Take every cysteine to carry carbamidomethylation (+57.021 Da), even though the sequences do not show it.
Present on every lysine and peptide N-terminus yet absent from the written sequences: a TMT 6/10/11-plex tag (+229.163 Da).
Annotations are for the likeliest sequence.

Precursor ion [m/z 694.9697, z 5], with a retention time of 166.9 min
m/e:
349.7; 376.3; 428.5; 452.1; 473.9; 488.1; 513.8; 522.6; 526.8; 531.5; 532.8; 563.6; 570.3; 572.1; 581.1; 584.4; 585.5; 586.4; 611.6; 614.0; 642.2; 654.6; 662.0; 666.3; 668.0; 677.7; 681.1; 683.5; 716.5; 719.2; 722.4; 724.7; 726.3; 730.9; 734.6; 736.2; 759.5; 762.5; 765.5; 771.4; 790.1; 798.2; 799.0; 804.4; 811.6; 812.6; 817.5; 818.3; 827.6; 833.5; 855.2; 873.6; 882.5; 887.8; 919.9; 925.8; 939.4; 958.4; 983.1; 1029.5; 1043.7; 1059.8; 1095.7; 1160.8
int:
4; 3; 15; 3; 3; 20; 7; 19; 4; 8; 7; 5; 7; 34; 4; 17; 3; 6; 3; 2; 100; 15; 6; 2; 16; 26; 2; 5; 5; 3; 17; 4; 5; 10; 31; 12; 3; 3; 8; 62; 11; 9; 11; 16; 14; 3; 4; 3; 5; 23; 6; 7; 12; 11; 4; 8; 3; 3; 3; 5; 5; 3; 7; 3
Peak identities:
376.3 → y1
642.2 → y9++
677.7 → y10++
734.6 → y11++
668.0 → y15+++
722.4 → y16+++
771.4 → y17+++
804.4 → y18+++
833.5 → y19+++
887.8 → y20+++
584.4 → b4
811.6 → b6
488.1 → b7++
1160.8 → b9
654.6 → b10++
736.2 → b11++
882.5 → b13++
798.2 → y18-H2O+++ or y12++
585.5 → b4 M+1
812.6 → b6 M+1
Putative peptide: LGLALNYSVFYYEIQNAPEQACHLAK [99%]
Modified residues: only the fixed ones
Calculated mass: 3469.8110 Da
Bond coverage: 12 of 25
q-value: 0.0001
Source protein: 14-3-3 protein gamma (YWHAG, P61981)
Order not fixed by the main ion series: L1-A4, L5-N6, Y12-E13, I14-Q15, P18-A25

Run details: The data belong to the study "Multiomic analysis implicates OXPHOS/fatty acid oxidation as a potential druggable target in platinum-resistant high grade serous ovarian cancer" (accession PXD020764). Material from Homo sapiens was analysed. Sample details: material: cells; health: high grade serous ovarian cancer; extract: acetyl-lysine peptide enrichment (acetylome); multiplexed conditions: cell line pairs (platinum-sensitive and resistant), carboplatin 8 h, 24 h or vehicle, plus bridge channel. Proteins were proteolysed with trypsin. Instrument: Orbitrap Fusion; fragmentation: CID. Fragment m/z values are accurate only to about 0.5.